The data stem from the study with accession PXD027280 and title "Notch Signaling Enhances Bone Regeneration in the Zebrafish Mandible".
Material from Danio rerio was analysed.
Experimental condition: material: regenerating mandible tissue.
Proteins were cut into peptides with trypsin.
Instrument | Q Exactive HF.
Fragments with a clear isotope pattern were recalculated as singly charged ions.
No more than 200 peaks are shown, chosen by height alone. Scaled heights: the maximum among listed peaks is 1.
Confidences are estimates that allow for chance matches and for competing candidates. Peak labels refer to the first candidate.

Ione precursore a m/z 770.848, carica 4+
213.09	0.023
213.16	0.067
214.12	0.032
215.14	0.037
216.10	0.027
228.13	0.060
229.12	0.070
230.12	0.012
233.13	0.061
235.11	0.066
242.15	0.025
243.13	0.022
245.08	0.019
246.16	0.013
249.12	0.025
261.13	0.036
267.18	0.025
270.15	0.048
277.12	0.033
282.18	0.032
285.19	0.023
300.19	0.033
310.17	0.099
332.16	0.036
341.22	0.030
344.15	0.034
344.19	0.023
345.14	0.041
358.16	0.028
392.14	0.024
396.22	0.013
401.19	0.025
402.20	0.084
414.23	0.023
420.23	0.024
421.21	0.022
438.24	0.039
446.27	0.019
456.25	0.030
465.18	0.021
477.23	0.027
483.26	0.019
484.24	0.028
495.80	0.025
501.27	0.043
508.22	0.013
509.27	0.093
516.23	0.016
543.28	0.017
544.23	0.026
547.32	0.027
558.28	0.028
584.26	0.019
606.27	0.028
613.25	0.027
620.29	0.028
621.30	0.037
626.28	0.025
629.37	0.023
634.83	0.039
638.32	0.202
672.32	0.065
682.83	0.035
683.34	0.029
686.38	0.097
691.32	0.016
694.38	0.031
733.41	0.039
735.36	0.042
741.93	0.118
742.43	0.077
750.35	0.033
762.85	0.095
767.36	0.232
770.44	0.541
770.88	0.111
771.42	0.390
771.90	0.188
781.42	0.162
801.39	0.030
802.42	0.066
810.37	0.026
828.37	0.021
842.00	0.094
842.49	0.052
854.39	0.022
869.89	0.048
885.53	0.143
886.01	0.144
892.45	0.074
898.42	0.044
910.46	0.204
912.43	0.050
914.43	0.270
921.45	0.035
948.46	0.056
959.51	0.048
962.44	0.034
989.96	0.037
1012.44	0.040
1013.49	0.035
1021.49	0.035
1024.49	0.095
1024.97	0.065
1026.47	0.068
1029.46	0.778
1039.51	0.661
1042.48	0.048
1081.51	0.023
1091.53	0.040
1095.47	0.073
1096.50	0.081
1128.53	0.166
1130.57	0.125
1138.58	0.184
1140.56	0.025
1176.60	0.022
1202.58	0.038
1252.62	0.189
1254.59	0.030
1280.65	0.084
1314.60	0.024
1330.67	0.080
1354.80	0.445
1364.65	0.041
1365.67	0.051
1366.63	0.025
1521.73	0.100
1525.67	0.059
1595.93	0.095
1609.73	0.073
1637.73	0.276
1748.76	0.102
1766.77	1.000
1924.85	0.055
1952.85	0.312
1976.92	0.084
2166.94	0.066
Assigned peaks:
215.14  internal-LE-CO
229.12  internal-VE
243.13  internal-LE
245.08  internal-ED
249.12  internal-FE-CO
267.18  b(3)-H2O
277.12  internal-FE
285.19  b(3)
310.17  y(2)
358.16  internal-VEE
392.14  internal-DFE
396.22  b(4)-H2O
401.19  internal-WVD
414.23  b(4)
420.23  y(3)-H2O
421.21  y(3)-NH3
438.24  y(3)
509.27  y(4)
543.28  b(5)
620.29  y(5)-H2O
621.30  y(5)-NH3
626.28  b(11)^2+
638.32  y(5)
672.32  b(6)
767.36  y(6)
810.37  b(15)-H2O^2+
898.42  b(8)
914.43  y(7)
1012.44  y(8)-NH3
1026.47  b(18)^2+
1029.46  y(8)
1128.53  y(9)
1314.60  y(10)
1609.73  a(15)
1637.73  b(15)
1748.76  b(16)-H2O
1766.77  b(16)
1924.85  a(17)
1952.85  b(17)
2166.94  b(19)
First choice: GKVEEEPESHEDTGLEWVDFEEAQYK (high)
Modifications: none; Chemical formula: C135H194N32O51; Bond coverage: 16 of 25; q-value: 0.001; From protein: C-type mannose receptor 2 (mrc2, A0A286YBI9); Location: 810-835; Neutral mass: 3079.363 Da; Order not fixed by the main ion series: G1-V3, P7-E8, S9-E11, D12-L15, Y25-K26